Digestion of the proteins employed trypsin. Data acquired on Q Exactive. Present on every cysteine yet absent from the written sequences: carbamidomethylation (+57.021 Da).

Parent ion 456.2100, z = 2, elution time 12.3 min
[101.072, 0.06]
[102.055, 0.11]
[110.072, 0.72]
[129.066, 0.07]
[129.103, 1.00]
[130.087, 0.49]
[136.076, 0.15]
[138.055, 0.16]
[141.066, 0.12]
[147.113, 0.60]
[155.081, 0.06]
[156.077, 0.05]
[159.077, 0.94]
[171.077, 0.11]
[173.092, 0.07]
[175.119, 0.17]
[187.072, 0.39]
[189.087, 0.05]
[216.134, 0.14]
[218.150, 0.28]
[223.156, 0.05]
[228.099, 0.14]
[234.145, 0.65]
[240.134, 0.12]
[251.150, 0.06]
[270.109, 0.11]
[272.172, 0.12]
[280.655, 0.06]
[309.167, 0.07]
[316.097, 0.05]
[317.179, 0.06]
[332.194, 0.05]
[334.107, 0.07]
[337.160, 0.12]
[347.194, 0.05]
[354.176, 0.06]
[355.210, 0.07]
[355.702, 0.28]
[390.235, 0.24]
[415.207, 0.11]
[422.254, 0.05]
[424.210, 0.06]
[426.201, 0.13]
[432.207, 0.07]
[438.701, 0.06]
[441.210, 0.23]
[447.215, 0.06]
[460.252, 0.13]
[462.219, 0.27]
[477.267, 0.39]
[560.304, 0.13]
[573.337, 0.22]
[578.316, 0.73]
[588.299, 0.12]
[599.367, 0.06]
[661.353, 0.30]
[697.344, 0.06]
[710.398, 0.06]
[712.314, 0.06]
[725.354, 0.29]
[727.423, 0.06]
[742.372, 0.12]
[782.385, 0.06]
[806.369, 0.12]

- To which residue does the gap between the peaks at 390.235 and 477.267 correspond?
  Observed 87.032, residue mass 87.032, matched to serine (S).

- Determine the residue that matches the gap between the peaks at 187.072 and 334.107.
  Delta = 147.035; match: methionine (M) with oxidation (residue mass 147.035).

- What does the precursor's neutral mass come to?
  A neutral mass of 910.405 Da follows from (m/z − 1.00728) × 2.

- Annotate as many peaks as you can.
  {"y1": 147.11, "y2": 234.15, "y4": 390.24, "y5": 477.27, "y6": 578.32, "y7": 725.35, "b2": 187.07, "b3": 334.11, "y1-H2O": 129.10, "y1-NH3": 130.09, "y2-H2O": 216.13, "y6-H2O": 560.30, "y6-H2O²⁺": 280.66, "y7-CH4SO": 661.35, "y7-H2O²⁺": 354.18, "b3-CH4SO": 270.11, "b3-H2O": 316.10, "a2": 159.08, "precursor-CH4SO²⁺": 424.21, "int. TS-H2O": 171.08, "int. TS": 189.09}

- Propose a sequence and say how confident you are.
  DAM[Oxidation]TSGVSK
Confidence: confident
Not ruled out: none

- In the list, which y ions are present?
  y1, y2, y4, y5, y6 and y7.

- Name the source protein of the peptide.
  HTH-type transcriptional regulator SinR (BKP66_13180, A0AAP7N5V5), residues 86 to 94 (shared; other genes: 1).

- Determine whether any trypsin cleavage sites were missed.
  It has none.

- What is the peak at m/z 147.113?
  That's y1 at m/z 147.113, in other words the last residue (K), charge 1+.